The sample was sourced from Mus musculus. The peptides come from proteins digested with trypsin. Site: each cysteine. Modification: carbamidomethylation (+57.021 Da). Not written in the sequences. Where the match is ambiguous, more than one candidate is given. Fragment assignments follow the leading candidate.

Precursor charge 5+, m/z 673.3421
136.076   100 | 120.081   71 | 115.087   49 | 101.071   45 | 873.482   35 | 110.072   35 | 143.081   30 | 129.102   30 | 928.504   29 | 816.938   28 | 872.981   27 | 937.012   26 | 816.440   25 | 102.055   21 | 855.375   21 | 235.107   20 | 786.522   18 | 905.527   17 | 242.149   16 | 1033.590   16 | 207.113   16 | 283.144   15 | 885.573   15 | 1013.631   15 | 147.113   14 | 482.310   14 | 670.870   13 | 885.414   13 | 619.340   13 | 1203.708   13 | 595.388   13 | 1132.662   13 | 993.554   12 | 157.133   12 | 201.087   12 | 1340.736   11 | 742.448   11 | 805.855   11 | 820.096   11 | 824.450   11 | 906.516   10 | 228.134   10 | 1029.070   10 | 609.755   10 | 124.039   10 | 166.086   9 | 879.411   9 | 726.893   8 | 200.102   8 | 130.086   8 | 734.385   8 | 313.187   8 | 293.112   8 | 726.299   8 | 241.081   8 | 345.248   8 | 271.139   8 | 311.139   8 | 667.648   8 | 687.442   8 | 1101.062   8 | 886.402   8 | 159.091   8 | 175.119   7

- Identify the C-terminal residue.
  K = lysine.

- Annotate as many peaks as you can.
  {"147.113": "y1 +K", "345.248": "y3 +VV", "482.310": "y4 +H", "595.388": "y5 +L", "742.448": "y6 +F", "905.527": "y7 +Y", "1033.590": "y8 +Q", "1132.662": "y9 +V", "1203.708": "y10 +A", "1340.736": "y11 +H", "670.870": "y11++", "816.440": "y13++ +YQ", "872.981": "y14++ +L", "937.012": "y15++ +Q", "993.554": "y16++ +L", "1029.070": "y17++ +A", "143.081": "b2 +AA", "271.139": "b3 +Q", "885.414": "b9", "129.102": "y1-H2O", "130.086": "y1-NH3", "928.504": "y15-NH3++", "115.087": "a2", "200.102": "int. AQ", "201.087": "int. EA", "228.134": "int. VQ", "242.149": "int. LQ", "283.144": "int. YF-CO", "293.112": "int. YE", "311.139": "int. YF", "313.187": "int. ALQ", "101.071": "imm(Q)", "102.055": "imm(E)", "110.072": "imm(H)", "120.081": "imm(F)", "136.076": "imm(Y)", "816.938": "y13++ isotope", "873.482": "y14++ isotope"}

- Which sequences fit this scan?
  AAQEDKAGNYEEALQLYQHAVQYFLHVVK
Posterior probability: 99%

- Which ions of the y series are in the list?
  y1, y3, y4, y5, y6, y7, y8, y9, y10, y11, y13, y14, y15, y16 and y17.